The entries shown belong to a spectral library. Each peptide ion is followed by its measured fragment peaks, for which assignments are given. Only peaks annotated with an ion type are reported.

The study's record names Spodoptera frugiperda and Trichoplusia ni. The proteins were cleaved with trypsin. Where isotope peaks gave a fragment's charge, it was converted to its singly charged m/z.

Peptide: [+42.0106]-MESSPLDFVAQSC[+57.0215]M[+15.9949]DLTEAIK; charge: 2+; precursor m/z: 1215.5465
- 120.0806|76 "immonium F"
- 129.1021|83 "y1-H2O"
- 130.0861|114 "y1-NH3"
- 146.0629|135 "a1"
- 147.1125|222 "y1"
- 174.0580|321 "b1"
- 183.1488|200 "int. PL-CO"
- 185.0918|30 "int. SP"
- 211.1438|123 "int. PL"
- 260.1964|121 "y2"
- 263.1017|46 "int. DF"
- 298.1742|43 "int. SPL"
- 302.1333|65 "int. TEA"
- 303.0999|297 "b2"
- 326.1702|1000 "int. PLD"
- 331.2334|164 "y3"
- 362.1703|39 "int. DFV"
- 372.1212|475 "b3-H2O"
- 390.1311|77 "b3"
- 413.2024|154 "int. SPLD"
- 415.2161|45 "int. LTEA"
- 442.2657|35 "y4-H2O"
- 459.1532|583 "b4-H2O"
- 460.2754|133 "y4"
- 473.2390|459 "int. PLDF"
- 477.1644|113 "b4"
- 510.1328|46 "int. SC[+57.0215]M[+15.9949]D"
- 556.2077|49 "b5-H2O"
- 561.3262|184 "y5"
- 572.3091|168 "int. PLDFV"
- 643.3433|62 "int. PLDFVA"
- 647.2956|37 "y11-H2O^2"
- 674.4077|149 "y6"
- 784.3163|49 "b7-H2O"
- 789.4407|62 "y7"
- 872.4659|35 "y8-CH4SO"
- 936.4677|19 "y8"
- 949.3994|48 "b8"
- 1032.5035|67 "y9-CH4SO"
- 1096.5078|41 "y9"
- 1119.5319|259 "y10-CH4SO"
- 1183.5302|254 "y10"
- 1247.5905|78 "y11-CH4SO"
- 1294.5701|80 "y11-NH3"
- 1318.6292|374 "y12-CH4SO"
- 1382.6249|364 "y12"
- 1417.7045|62 "y13-CH4SO"
- 1481.7045|48 "y13"
- 1679.7936|33 "y15-CH4SO"
- 1743.7815|23 "y15"
- 1889.9158|14 "y17-CH4SO"
Probability: 99%

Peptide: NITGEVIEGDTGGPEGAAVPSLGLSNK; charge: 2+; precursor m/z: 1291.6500
- 129.1025|49 "y1-H2O"
- 130.0861|12 "y1-NH3"
- 147.1126|23 "y1"
- 159.0765|16 "int. TG"
- 185.0923|11 "int. PS"
- 187.0716|15 "int. GE"
- 200.1395|89 "a2"
- 215.1386|13 "int. IT"
- 227.1027|19 "int. PE"
- 228.1344|83 "b2"
- 229.1178|16 "int. EV"
- 243.1343|10 "int. IE"
- 244.1298|16 "y2-NH3"
- 258.1448|15 "int. SLG"
- 261.1559|41 "y2"
- 284.1241|19 "int. GPE"
- 286.1398|33 "int. GEV"
- 288.1187|82 "int. TGE"
- 311.1715|12 "b3-H2O"
- 312.1514|31 "b3-NH3"
- 329.1819|36 "b3"
- 331.1623|13 "y3-NH3"
- 348.1877|113 "y3"
- 355.1973|31 "int. AVPS"
- 368.1932|17 "b4-H2O"
- 369.1782|15 "b4-NH3"
- 386.2040|13 "b4"
- 387.1873|72 "int. TGEV"
- 415.1844|11 "int. IEGD"
- 426.2006|13 "int. PEGAA"
- 461.2733|31 "y4"
- 487.2534|22 "a5"
- 497.2364|13 "b5-H2O"
- 498.2218|39 "b5-NH3"
- 500.2770|23 "y5-H2O"
- 515.2463|96 "b5"
- 518.2942|161 "y5"
- 525.2691|13 "int. PEGAAV"
- 555.3183|18 "int. PSLGLS"
- 586.3211|26 "a6"
- 596.3041|23 "b6-H2O"
- 597.2899|62 "b6-NH3"
- 614.3149|92 "b6"
- 631.3763|64 "y6"
- 700.4019|13 "y7-H2O"
- 710.3771|23 "b7-NH3"
- 718.4111|39 "y7"
- 727.4007|38 "b7"
- 797.4533|44 "y8-H2O"
- 798.4417|78 "y8-NH3"
- 815.4620|1000 "y8"
- 839.4115|12 "b8-NH3"
- 856.4357|16 "b8"
- 914.5330|98 "y9"
- 985.5746|59 "y10"
- 1056.6078|15 "y11"
- 1113.6294|55 "y12"
- 1339.7197|48 "y14"
- 1396.7419|27 "y15"
- 1453.7570|21 "y16"
- 1554.8092|20 "y17"
- 1726.8639|45 "y19"
- 1855.8975|27 "y20"
- 1968.9958|14 "y21"
Probability: 99%

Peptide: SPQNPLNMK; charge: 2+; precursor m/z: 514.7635
- 129.1025|854 "y1-H2O"
- 130.0865|508 "y1-NH3"
- 147.1129|803 "y1"
- 157.0973|953 "a2"
- 167.0815|171 "b2-H2O"
- 185.0921|537 "b2"
- 278.1537|283 "y2"
- 295.1400|202 "b3-H2O"
- 313.1505|149 "b3"
- 325.1876|617 "int. NPL"
- 340.1636|255 "int. PQN"
- 375.1709|156 "y3-NH3"
- 392.1964|477 "y3"
- 427.1934|94 "b4"
- 439.2334|120 "int. NPLN"
- 456.2281|96 "int. PLNM"
- 505.2843|130 "y4"
- 585.3029|85 "y5-NH3"
- 602.3337|1000 "y5"
- 699.3508|77 "y6-NH3"
- 716.3771|432 "y6"
- 827.4073|263 "y7-NH3"
- 844.4363|130 "y7"
- 924.4598|149 "y8-NH3"
- 941.4883|223 "y8"
- 1028.5245|130 "precursor"
Probability: 99%